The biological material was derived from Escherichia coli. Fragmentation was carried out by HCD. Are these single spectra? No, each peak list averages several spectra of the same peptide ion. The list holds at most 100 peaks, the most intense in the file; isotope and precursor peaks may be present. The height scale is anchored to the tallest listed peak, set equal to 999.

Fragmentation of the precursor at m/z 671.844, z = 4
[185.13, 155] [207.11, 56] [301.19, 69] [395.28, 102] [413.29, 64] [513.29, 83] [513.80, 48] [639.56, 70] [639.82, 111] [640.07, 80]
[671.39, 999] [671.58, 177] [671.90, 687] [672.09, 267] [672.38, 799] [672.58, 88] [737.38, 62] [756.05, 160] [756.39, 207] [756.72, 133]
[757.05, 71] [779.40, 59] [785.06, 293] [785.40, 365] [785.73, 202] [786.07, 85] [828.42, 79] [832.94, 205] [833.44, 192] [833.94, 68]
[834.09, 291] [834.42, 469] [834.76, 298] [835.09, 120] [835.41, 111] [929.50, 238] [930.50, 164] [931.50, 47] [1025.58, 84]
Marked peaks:
ion	m/z
y9	1025.58
y9++	513.29
y15++	832.94
y21+++	756.05
y22+++ +S	785.06
y23+++ +F	834.09
b2 +AL	185.13
y9++ iso1	513.80
y21+++ iso1	756.39
y21+++ iso2	756.72
y21+++ iso3	757.05
y22+++ iso1	785.40
y22+++ iso2	785.73
y22+++ iso3	786.07
y15++ iso1	833.44
y15++ iso2	833.94
y23+++ iso1	834.42
y23+++ iso2	834.76
y23+++ iso3	835.09
What it could be:
1. ALFSGGEETKPSEQPTPKAEAKPER: low